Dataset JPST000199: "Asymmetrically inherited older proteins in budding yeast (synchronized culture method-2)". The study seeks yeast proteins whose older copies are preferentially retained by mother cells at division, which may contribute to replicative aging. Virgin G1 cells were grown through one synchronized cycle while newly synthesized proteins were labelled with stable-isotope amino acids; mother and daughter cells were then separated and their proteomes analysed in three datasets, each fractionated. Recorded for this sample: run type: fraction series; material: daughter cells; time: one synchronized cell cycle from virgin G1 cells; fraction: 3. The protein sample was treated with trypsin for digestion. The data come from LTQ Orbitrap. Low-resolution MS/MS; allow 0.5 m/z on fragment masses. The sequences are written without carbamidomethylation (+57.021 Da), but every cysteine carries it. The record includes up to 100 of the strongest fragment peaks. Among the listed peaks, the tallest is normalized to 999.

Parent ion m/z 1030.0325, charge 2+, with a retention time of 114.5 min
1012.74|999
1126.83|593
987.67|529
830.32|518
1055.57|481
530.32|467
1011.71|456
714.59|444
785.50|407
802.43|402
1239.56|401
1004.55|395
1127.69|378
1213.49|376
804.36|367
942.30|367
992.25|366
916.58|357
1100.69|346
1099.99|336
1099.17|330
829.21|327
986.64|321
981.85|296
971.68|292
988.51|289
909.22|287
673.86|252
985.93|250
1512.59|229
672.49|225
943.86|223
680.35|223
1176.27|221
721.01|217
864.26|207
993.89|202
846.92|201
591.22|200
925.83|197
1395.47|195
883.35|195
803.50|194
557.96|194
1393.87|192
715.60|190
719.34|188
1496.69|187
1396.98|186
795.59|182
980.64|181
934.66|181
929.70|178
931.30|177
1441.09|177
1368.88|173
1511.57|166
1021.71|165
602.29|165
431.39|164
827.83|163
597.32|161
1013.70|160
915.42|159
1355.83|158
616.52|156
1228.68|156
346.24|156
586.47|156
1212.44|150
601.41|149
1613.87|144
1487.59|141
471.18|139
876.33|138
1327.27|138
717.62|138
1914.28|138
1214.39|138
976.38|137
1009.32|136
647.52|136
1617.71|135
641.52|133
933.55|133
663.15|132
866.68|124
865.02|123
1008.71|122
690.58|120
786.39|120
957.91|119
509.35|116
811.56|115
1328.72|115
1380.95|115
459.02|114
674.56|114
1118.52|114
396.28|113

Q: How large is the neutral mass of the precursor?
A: Evaluating 2 × (m/z − 1.00728) gives 2058.050 Da.

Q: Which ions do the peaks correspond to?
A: y3 = 431.39, y4 = 530.32, y5 = 601.41, y6 = 714.59, y7 = 829.21, y8 = 942.30, y9 = 1055.57, y10 = 1126.83, y11 = 1239.56, y12 = 1368.88, b8 = 933.55, b9 = 1004.55, b5-H2O = 602.29, b7-H2O = 802.43, b8-H2O = 915.42, b11-H2O = 1212.44, b14-H2O = 1511.57, a6 = 663.15, y6 iso1 = 715.60, b7-H2O iso1 = 803.50, y10 iso1 = 1127.69

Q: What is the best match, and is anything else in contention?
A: ENNFDAELALIDLAVFHK (99%)

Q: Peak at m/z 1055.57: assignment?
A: m/z: 1055.57 | Ion: y9 | Description: the last 9 residues (LIDLAVFHK), charge 1+

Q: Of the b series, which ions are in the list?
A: b8 and b9.

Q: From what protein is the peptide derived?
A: Prolyl 3,4-dihydroxylase TPA1 (TPA1, P40032), residues 462 to 479.

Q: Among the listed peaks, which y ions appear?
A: y3, y4, y5, y6, y7, y8, y9, y10, y11 and y12.